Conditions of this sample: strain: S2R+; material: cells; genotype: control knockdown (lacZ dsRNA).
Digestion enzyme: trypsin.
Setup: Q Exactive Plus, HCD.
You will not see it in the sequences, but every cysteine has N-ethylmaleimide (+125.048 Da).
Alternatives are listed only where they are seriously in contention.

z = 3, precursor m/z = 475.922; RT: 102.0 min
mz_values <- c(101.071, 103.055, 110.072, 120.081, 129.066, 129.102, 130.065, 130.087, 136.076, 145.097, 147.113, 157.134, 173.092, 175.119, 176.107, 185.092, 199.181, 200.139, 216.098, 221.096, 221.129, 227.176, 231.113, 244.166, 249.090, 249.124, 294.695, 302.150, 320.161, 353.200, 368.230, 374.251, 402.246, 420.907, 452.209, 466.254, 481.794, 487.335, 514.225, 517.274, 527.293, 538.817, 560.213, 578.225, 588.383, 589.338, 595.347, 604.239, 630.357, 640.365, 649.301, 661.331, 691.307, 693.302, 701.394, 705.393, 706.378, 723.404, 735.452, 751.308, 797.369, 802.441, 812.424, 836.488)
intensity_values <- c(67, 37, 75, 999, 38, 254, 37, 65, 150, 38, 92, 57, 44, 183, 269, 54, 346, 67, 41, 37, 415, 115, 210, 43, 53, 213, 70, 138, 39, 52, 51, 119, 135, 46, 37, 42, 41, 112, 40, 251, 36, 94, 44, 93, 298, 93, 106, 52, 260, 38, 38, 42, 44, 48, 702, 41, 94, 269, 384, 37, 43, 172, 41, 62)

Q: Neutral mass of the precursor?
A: It comes to 1424.744 Da, via (m/z − 1.00728) × 3.

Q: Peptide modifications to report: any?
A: Yes. Modification entry: oxidation on M1.

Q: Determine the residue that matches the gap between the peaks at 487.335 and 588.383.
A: A gap of 101.048 fits threonine (T), residue mass 101.048.

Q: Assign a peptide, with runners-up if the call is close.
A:
1. M[+15.9949]TTNNIFTIAKR, 99%

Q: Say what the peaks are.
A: 120.08 -> F immonium, 175.12 -> y1, 185.09 -> b2-CH4SO, 221.10 -> a2, 249.09 -> b2, 294.70 -> y5(2+), 368.23 -> y6(2+), 374.25 -> y3, 481.79 -> y8(2+), 487.34 -> y4, 514.23 -> b5-CH4SO, 538.82 -> y9(2+), 560.21 -> b5-H2O, 578.23 -> b5, 588.38 -> y5, 589.34 -> y10(2+), 691.31 -> b6, 735.45 -> y6

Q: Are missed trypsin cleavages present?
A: Missed cleavages: 1; C-terminal to K11.